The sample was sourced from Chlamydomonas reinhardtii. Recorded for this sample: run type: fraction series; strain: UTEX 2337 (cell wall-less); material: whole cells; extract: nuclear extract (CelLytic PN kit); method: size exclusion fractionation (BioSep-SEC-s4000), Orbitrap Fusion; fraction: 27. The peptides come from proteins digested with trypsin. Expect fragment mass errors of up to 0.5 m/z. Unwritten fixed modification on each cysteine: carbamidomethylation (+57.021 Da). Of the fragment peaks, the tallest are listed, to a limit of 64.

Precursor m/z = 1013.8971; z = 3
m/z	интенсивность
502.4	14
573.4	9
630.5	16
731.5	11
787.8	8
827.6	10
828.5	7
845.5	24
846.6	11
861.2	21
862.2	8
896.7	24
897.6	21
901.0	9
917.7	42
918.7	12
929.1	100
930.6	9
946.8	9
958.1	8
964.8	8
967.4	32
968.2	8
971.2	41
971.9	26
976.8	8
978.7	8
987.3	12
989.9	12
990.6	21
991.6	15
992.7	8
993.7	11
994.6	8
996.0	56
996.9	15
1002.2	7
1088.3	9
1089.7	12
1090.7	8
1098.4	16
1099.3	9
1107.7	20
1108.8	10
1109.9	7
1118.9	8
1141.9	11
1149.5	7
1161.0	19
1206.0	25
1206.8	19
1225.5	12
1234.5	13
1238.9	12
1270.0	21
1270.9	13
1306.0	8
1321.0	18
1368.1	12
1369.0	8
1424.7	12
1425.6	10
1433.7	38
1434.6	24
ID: VAFATEKPALIYSSIELVVYNTGATLIR
Estimated confidence: strong, 90%
Molecular formula: C141H227N33O41
Theoretical neutral mass: 3038.6692 Da
Intensity explained: 32%
Backbone bonds with an ion: 9 of 27
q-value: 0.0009
Protein: Vegetative cell wall protein gp1 (GP1, Q9FPQ6)
Organism: Chlamydomonas reinhardtii
Residues whose order the peaks leave open: V1-E16, V19-Y20, T25-I27
Peak labels:
ion	m/z
y4	502.4
y5	573.4
y6	630.5
y7	731.5
y8-H2O or b8-NH3	827.6
y8	845.5
y8 M+1	846.6
b16 2+	861.2
b17 2+	917.7
b18-H2O 2+	958.1
b18 2+	967.4
b20 2+	1098.4
y10	1107.7
y10 M+1	1108.8
b22 2+	1206.0
b23 2+	1234.5
b24 2+	1270.0
b27 2+	1433.7